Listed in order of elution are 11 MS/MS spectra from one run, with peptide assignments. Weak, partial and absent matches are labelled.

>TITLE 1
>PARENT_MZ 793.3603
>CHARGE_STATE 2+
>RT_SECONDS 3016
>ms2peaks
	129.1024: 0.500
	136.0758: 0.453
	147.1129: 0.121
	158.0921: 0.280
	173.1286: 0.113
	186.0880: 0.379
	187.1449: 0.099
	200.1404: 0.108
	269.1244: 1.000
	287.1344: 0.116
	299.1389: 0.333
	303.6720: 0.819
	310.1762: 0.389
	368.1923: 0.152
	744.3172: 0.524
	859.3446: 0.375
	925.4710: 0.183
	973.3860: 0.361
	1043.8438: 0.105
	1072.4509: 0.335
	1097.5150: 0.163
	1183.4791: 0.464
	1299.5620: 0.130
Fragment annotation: none
Call: unassigned

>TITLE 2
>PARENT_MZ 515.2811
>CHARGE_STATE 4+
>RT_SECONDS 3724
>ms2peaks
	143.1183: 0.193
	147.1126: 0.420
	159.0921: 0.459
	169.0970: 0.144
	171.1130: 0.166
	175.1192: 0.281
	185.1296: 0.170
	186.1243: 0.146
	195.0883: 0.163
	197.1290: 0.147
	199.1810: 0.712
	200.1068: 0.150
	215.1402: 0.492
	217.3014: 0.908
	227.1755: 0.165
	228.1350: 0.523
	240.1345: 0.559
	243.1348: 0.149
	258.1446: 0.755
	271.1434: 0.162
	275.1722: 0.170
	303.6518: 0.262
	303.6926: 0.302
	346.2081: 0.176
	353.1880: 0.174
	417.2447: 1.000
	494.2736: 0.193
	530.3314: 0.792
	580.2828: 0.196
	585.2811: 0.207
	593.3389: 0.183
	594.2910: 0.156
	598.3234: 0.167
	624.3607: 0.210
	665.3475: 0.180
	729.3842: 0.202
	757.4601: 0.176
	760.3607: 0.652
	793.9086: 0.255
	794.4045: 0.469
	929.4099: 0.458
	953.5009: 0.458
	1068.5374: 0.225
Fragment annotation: 175.1192 -> y1; 530.3314 -> y4; 624.3607 -> y11++; 729.3842 -> b14++
Call: GNIISPNDVAKQYGAEILR
ID confidence: 0.35
Alternative assignments: none of these - 0.65

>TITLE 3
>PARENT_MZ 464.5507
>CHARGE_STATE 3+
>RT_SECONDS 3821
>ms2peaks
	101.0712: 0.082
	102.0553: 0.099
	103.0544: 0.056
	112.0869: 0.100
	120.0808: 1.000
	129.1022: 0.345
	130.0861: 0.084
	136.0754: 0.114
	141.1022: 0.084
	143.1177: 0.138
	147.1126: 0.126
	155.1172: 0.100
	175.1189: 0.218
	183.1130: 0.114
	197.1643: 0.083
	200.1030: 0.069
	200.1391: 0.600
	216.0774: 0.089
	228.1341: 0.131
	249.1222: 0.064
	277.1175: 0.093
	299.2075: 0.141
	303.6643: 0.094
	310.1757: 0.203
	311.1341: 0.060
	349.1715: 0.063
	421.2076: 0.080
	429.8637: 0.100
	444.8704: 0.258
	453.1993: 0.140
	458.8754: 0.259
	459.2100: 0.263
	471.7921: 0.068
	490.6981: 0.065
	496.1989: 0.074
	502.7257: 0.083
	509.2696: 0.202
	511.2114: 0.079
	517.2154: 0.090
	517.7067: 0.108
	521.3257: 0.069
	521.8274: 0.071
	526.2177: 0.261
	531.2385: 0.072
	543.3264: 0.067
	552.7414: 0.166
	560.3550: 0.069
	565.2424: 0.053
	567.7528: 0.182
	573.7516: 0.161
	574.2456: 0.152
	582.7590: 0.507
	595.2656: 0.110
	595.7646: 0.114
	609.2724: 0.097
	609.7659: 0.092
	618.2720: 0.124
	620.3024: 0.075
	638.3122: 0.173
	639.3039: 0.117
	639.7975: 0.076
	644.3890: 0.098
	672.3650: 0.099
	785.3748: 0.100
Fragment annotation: none
Call: unknown

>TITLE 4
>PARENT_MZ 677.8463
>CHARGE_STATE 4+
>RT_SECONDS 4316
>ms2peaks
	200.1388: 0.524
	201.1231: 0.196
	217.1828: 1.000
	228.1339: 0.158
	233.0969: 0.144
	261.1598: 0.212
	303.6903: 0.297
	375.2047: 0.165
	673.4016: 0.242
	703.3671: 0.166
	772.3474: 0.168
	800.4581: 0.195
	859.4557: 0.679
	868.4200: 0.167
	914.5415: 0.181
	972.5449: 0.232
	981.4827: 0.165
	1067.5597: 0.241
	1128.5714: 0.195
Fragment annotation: none
Call: unassigned

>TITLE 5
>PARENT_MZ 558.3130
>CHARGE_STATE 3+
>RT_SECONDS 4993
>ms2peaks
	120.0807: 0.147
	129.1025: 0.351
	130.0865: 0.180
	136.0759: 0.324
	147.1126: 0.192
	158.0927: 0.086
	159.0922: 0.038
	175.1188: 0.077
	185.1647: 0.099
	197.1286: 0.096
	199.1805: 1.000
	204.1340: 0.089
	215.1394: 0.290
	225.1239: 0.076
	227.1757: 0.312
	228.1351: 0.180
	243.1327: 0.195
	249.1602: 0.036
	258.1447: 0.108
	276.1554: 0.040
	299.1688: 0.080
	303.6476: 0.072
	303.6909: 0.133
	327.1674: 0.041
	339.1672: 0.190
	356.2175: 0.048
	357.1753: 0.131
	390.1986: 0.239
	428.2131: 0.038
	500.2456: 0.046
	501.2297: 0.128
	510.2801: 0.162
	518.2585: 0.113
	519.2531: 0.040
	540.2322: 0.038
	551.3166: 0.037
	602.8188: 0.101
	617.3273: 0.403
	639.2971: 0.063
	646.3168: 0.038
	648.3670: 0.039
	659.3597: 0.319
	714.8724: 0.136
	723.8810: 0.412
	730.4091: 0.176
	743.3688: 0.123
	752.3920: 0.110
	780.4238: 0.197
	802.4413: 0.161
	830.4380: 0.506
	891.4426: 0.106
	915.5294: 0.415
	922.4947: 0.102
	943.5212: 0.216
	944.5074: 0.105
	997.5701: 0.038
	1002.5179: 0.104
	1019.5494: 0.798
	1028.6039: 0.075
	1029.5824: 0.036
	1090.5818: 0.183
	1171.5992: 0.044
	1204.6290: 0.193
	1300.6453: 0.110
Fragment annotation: 129.1025 -> y1-H2O; 130.0865 -> y1-NH3; 147.1126 -> y1; 199.1805 -> a2; 227.1757 -> b2; 356.2175 -> b3; 659.3597 -> y11++; 714.8724 -> y12-H2O++; 723.8810 -> y12++; 780.4238 -> y13++
Call: IIEEVDLKKQTNDK
ID confidence: 0.30
Alternative assignments: none of these - 0.70

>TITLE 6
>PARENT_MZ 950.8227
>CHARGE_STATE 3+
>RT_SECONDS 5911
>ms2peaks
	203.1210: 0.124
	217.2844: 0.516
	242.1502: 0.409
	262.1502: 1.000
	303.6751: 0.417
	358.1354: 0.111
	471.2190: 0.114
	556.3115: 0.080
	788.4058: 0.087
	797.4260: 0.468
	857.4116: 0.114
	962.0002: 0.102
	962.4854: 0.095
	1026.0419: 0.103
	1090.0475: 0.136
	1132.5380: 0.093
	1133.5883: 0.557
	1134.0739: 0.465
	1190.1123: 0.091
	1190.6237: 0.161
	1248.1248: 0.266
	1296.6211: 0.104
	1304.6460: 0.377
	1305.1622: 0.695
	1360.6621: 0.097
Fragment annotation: none
Call: unknown

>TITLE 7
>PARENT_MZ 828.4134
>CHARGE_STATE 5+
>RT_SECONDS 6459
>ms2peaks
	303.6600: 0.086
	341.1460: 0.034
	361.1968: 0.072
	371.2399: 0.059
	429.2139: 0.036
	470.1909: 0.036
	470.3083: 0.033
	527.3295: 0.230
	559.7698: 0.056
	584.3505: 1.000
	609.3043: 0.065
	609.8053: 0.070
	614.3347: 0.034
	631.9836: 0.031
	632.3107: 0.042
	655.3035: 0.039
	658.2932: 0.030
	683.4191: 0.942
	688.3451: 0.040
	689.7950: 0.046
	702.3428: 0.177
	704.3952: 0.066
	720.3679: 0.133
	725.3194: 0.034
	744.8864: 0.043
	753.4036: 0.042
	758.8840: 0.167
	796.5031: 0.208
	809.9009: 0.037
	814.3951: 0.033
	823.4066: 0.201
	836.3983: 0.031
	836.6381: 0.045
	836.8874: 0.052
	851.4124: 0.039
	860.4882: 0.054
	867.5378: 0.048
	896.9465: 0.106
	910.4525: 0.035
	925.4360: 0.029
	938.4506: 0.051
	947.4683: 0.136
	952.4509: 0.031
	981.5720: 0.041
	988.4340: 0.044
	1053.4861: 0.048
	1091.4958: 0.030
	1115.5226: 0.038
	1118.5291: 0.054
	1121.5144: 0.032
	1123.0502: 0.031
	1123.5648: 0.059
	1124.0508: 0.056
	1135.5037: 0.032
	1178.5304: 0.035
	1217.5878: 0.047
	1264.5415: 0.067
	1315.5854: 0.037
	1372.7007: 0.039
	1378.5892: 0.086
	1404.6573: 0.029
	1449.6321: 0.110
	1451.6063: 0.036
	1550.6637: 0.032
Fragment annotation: none
Call: unassigned

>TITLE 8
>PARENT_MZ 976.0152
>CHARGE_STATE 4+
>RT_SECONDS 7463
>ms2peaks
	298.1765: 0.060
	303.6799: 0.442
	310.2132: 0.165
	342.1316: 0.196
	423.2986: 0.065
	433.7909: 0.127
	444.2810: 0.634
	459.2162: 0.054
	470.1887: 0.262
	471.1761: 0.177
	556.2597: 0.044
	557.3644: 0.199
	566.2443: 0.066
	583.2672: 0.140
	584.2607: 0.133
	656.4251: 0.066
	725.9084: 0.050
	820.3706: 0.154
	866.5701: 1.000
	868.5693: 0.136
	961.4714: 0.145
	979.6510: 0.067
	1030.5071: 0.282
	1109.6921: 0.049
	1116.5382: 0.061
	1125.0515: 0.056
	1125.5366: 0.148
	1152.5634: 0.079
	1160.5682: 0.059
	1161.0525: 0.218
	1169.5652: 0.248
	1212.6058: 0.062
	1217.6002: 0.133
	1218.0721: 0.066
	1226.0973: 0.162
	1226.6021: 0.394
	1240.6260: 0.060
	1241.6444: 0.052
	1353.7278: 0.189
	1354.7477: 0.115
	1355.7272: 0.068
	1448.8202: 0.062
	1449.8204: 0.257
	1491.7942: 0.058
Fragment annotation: none
Call: no peptide assigned
Seems to contain ions of: QRYWGEPIPIIHWEDGTSTALPENELPLVLPVTK/4 at m/z 975.52, with 444.2810 -> y4; 557.3644 -> y5; 820.3706 -> b6; 866.5701 -> y8; 979.6510 -> y9; 1030.5071 -> b8; 1353.7278 -> b11

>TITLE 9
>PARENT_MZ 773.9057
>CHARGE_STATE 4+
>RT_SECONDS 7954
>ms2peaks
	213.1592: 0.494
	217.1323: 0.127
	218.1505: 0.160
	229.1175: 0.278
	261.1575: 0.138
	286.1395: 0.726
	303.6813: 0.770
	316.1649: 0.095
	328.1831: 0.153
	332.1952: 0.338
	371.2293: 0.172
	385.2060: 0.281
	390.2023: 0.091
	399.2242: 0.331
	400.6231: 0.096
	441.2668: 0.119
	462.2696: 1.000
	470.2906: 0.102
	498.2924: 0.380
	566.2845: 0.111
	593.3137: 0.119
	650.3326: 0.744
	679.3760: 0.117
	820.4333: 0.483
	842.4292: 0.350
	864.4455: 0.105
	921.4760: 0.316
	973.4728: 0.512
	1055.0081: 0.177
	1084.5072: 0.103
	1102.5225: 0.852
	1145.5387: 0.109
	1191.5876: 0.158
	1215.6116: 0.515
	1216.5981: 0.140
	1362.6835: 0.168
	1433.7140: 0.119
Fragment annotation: none
Call: no peptide assigned
Seems to contain ions of: GLDIVIVTTANTDEESRELLTGLGMPFAK/4 at m/z 773.41, with 218.1505 -> y2; 286.1395 -> b3; 399.2242 -> b4; 462.2696 -> y4; 498.2924 -> b5; 593.3137 -> y5; 650.3326 -> y6; 820.4333 -> y8

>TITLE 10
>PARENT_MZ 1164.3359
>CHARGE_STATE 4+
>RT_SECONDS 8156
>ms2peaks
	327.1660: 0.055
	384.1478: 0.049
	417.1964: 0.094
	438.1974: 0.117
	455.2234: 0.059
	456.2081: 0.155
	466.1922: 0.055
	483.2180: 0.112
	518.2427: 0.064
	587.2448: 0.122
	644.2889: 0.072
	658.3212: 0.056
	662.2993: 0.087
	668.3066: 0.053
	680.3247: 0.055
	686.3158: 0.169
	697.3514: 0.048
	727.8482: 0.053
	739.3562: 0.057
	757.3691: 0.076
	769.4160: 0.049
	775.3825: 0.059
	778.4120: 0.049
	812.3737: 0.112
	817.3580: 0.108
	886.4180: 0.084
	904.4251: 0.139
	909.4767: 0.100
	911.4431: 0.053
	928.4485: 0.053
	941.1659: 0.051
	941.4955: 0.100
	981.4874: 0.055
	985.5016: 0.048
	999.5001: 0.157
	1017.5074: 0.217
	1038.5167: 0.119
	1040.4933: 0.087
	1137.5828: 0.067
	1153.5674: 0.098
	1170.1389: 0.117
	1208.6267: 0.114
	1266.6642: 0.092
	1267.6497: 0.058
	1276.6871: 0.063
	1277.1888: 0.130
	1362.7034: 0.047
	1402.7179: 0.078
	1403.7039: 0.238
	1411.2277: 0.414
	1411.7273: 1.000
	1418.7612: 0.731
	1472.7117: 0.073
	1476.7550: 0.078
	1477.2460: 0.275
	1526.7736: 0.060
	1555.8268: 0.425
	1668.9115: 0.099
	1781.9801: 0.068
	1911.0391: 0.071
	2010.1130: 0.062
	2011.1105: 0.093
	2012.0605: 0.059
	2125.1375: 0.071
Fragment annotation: none
Call: unassigned

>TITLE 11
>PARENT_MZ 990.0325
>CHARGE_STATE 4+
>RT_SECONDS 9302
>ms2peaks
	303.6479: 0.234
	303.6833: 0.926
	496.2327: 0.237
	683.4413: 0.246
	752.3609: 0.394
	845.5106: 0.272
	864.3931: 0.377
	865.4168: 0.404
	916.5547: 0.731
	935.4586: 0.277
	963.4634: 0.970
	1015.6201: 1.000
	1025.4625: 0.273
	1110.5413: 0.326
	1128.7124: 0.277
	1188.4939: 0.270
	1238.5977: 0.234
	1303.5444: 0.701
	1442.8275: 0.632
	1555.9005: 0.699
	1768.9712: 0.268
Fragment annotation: none
Call: no confident match

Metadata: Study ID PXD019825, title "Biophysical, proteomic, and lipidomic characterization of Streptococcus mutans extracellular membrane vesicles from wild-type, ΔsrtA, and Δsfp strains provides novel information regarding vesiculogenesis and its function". Taxonomy: Streptococcus mutans serotype C. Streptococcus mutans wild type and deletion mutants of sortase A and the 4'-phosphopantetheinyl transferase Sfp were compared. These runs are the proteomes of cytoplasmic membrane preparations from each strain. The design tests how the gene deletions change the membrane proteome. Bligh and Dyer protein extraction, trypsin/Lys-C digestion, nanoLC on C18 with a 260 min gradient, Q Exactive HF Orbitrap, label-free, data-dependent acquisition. Conditions of this sample: material: cytoplasmic membrane; medium: Terleckyj defined medium; genotype: wild type. Protease: trypsin. Recorded on Q Exactive HF.